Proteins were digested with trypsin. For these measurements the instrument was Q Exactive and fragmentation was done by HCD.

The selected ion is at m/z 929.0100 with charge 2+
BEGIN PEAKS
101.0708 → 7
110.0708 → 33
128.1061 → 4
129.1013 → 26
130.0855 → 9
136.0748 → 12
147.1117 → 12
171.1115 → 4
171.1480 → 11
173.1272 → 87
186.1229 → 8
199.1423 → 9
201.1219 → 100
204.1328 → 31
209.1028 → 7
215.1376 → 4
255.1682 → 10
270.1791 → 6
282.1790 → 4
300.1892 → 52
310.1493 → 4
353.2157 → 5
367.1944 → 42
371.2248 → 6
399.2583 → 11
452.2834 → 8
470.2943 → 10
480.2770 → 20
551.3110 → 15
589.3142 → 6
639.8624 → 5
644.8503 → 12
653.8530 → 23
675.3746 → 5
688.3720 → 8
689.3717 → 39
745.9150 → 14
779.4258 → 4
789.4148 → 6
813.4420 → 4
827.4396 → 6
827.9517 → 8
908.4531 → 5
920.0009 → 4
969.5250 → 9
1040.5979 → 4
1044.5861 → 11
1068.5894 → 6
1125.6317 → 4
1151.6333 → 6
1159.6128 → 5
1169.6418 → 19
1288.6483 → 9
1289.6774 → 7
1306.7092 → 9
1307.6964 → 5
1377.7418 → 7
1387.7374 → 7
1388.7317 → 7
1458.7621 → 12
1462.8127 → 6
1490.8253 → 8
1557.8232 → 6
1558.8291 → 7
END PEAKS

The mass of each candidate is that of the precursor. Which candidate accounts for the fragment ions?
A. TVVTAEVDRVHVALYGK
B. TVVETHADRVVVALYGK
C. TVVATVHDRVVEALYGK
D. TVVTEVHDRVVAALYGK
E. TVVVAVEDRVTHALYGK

(E)
b and y ions with a match: 16 for A, 16 for B, 17 for C, 16 for D and 28 for E.

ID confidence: very high, 99%
Peak labels:
  201.1219 b2
  173.1272 a2
  300.1892 b3
  367.1944 y3
  689.3717 b13^2
  110.0708 immonium H
  204.1328 y2
  129.1013 y1-H2O
  653.8530 b12^2
  480.2770 y4
  1169.6418 b11
  551.3110 y5
  745.9150 b14^2
  147.1117 y1
  1458.7621 y13
  644.8503 b12-H2O^2
  136.0748 immonium Y
  399.2583 b4
  1044.5861 y9
  171.1480 int. VV-CO
  470.2943 b5
  1288.6483 y11
  1306.7092 b12
  130.0855 y1-NH3
  199.1423 int. VV
  969.5250 b9
  452.2834 b5-H2O
  186.1229 y2-H2O
  688.3720 y6
  1490.8253 b14
  1377.7418 b13
  209.1028 int. HA
  1558.8291 y14+i
  1388.7317 y12+i
  1387.7374 y12
  1289.6774 b12-NH3
  827.4396 b15^2
  270.1791 int. VVA
  1151.6333 b11-H2O
  789.4148 y7
  1557.8232 y14
  1068.5894 b10
  1159.6128 y10
  779.4258 y14^2
  171.1115 int. VA
  310.1493 int. THA
  920.0009 parent-H2O^2
  282.1790 b3-H2O
  1040.5979 a10